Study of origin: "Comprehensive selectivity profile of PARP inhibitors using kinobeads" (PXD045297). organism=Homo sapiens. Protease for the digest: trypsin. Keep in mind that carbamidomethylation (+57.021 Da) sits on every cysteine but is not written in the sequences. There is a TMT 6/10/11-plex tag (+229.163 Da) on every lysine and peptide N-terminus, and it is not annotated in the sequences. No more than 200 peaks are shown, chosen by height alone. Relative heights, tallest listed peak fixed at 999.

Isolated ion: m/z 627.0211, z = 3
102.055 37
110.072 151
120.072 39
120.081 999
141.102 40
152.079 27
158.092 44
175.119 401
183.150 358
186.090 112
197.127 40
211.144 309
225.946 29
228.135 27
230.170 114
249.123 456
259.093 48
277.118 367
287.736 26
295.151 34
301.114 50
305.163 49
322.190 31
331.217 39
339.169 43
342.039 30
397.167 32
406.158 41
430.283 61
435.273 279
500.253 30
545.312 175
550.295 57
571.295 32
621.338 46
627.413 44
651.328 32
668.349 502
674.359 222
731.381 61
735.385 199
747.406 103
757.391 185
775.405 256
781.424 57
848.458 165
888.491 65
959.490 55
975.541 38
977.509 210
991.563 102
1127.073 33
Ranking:
* TVDETIPLLPASTHR (99%)
Chemical formula: C80[13C]4H140N21[15N]O26
Theoretical neutral mass: 1878.0414 Da
Precursor error: +0.1 ppm
Bonds covered: 11 of 14
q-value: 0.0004
Source protein: Focal adhesion kinase 1 (PTK2, Q05397)
Taxon: Homo sapiens
Measured neutral mass: 1878.041 Da
Peptide ends: one end was not made by the enzyme
Explained peaks: y1 = 175.119 | y4 = 500.253 | y5 = 571.295 | y6 = 668.349 | y7 = 781.424 | y9 = 991.563 | b1 = 331.217 | b2 = 430.283 | b3 = 545.312 | b4 = 674.359 | b5 = 775.405 | b6 = 888.491 | y1-NH3 = 158.092 | y2-NH3 = 295.151 | y6-NH3 = 651.328 | b5-H2O = 757.391 | a5 = 747.406 | prec-NH3^3 = 621.338 | imm(E) = 102.055 | imm(H) = 110.072 | intact tag = 230.170